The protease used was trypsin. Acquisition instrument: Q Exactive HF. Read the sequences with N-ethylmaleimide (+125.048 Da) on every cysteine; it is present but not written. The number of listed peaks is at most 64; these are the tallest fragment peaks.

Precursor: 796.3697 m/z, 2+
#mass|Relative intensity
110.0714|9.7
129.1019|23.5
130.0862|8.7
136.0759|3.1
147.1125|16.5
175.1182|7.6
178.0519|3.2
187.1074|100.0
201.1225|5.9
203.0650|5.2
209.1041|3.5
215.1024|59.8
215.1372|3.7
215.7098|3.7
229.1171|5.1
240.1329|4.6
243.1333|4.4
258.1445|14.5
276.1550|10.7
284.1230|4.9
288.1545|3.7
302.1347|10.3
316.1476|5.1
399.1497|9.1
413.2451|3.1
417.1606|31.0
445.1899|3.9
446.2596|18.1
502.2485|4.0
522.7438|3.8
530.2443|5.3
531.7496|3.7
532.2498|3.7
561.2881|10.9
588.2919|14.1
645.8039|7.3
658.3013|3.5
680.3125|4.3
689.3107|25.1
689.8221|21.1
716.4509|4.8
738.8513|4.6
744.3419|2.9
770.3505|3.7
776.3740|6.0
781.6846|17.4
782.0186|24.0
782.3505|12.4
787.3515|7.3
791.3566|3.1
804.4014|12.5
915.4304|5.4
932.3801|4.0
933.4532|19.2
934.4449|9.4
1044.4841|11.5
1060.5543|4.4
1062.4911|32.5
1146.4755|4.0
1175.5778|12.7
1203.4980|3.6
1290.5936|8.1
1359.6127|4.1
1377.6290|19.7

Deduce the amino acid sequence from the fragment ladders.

The precursor m/z of 796.3697 at charge 2+ translates to a neutral mass of 1590.725 Da.

The y ions, taken from the C-terminus, build up from water plus a proton (19.018):
y1 147.1125: +128.0947 = K
y2 276.1550: +129.0425 = E
y4 446.2596: +170.1046 = a gap consistent with A + V, or G + L/I
y5 561.2881: +115.0285 = D
y7 804.4014: +243.1133 = a gap consistent with D + K, or G + W, or R + S
y8 933.4532: +129.0518 = E
y9 1062.4911: +129.0379 = E
y10 1175.5778: +113.0867 = L/I
y11 1290.5936: +115.0158 = D
y12 1377.6290: +87.0354 = S
Between the last y ion and the whole peptide (MH+): 214.10 = a gap consistent with D + V

b series, reading in from the N-terminus, initial value a proton (1.007):
b2 215.1024: +214.0951 = a gap consistent with D + V
b3 302.1347: +87.0323 = S
b4 417.1606: +115.0259 = D
b5 530.2443: +113.0837 = L/I
b 1146.4755: +616.2312 = residues not identified by this step
b 1203.4980: +57.0225 = G
Remainder from the last b ion to MH+ minus water: 370.22 = residues not identified by this step

Joining the ladders at b 1203.4980 and y 276.1550: 113.09 = L/I

What the steps support is [214.0951 Da]SDLEE[243.1133 Da]DGLEK; they leave the rest open. L = Leu or Ile.

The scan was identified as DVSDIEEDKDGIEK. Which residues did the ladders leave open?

214.0951 Da is DV, whose residues add up to 214.095.
243.1133 Da is DK, whose residues add up to 243.122.
Calculated mass 1590.726 Da; observed 1590.725 Da.

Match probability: 99%
Ion assignments: 147.11 y1, 276.16 y2, 446.26 y4, 561.29 y5, 804.40 y7, 933.45 y8, 1062.49 y9, 531.75 y9^2, 1175.58 y10, 588.29 y10^2, 1290.59 y11, 645.80 y11^2, 1377.63 y12, 738.85 y13^2, 215.10 b2, 302.13 b3, 417.16 b4, 530.24 b5, 1146.48 b10, 1203.50 b11, 129.10 y1-18, 130.09 y1-17, 258.14 y2-18, 915.43 y8-18, 1044.48 y9-18, 522.74 y9-18^2, 1359.61 y12-18, 680.31 y12-18^2, 284.12 b3-18, 399.15 b4-18, 187.11 a2, 502.25 a5, 201.12 int. DI-28, 203.07 int. SD, 215.14 int. IE-28, 229.12 int. DI, 243.13 int. IE, 316.15 int. SDI, 445.19 int. SDIE, 532.25 y9^2+i